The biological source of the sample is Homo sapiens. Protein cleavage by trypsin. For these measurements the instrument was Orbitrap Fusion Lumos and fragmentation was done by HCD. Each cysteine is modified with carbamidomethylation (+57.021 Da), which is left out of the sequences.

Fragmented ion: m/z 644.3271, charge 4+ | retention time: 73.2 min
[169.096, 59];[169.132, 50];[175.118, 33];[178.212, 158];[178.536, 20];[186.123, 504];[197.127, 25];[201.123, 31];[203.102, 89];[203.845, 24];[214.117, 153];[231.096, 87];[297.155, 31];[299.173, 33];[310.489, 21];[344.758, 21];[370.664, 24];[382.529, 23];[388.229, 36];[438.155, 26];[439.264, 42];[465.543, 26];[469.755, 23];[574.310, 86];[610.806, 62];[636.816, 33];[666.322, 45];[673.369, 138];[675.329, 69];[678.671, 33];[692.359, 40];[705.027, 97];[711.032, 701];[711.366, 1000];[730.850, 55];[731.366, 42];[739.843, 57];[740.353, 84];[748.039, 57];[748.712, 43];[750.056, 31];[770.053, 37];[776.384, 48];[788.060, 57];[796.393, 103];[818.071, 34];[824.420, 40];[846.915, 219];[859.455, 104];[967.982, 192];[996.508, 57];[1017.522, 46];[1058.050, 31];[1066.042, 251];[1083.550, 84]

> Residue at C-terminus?
R (arginine).

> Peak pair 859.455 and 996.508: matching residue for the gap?
The observed gap, 137.053, agrees with the residue mass of histidine (H), 137.059.

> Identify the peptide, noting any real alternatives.
* NVTEPVK(gg)TLEEHSHWVWNVR | 0.99

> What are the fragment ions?
169.13 = int. PV-CO, 175.12 = y1, 186.12 = a2, 197.13 = int. PV, 201.12 = int. VT, 203.10 = int. TE-CO, 214.12 = b2, 231.10 = int. TE, 297.16 = b3-H2O, 388.23 = y3, 439.26 = int. PVK(gg), 574.31 = y4, 610.81 = y9 2+, 666.32 = y10-H2O 2+, 673.37 = y5, 675.33 = y10 2+, 678.67 = y15 3+, 711.03 = y16 3+, 711.37 = y16 3+ iso1, 730.85 = y11-H2O 2+, 739.84 = y11 2+, 796.39 = y12 2+, 846.92 = y13 2+, 859.46 = y6, 967.98 = y14 2+, 996.51 = y7, 1017.52 = y15 2+, 1066.04 = y16 2+, 1083.55 = y8

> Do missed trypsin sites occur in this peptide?
It has none.